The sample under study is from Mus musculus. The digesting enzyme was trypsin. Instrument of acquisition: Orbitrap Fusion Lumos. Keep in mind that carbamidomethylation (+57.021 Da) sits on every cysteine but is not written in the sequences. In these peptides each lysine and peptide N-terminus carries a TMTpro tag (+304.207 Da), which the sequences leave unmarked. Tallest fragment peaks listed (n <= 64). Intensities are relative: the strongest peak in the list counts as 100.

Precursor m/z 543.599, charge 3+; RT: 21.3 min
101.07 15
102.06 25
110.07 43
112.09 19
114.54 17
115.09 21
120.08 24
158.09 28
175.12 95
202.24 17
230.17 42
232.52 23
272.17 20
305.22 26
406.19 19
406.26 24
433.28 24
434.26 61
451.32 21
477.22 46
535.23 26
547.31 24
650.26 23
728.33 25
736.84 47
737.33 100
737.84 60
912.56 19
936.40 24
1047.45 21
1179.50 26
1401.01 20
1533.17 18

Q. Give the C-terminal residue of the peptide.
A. R (arginine).

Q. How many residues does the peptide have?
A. The peptide is 10 residues long.

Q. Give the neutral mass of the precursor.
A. 1627.775 Da, from (m/z − 1.00728) × 3.

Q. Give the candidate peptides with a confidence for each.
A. QNEFRDEACR
Est. probability: 99%

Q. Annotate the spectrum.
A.
ion	m/z
y1	175.12
y3	406.19
y4	535.23
y5	650.26
y7^2+	477.22
b1	433.28
b2	547.31
y1-17	158.09
y7-17	936.40
y9-17	1179.50
imm(Q)	101.07
imm(E)	102.06
imm(R-17)	112.09
imm(F)	120.08
whole tag	305.22

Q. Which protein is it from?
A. Small ribosomal subunit protein mS37 (Chchd1, Q9CQA6), residues 58 to 67; the same sequence is also encoded elsewhere (other genes: 1).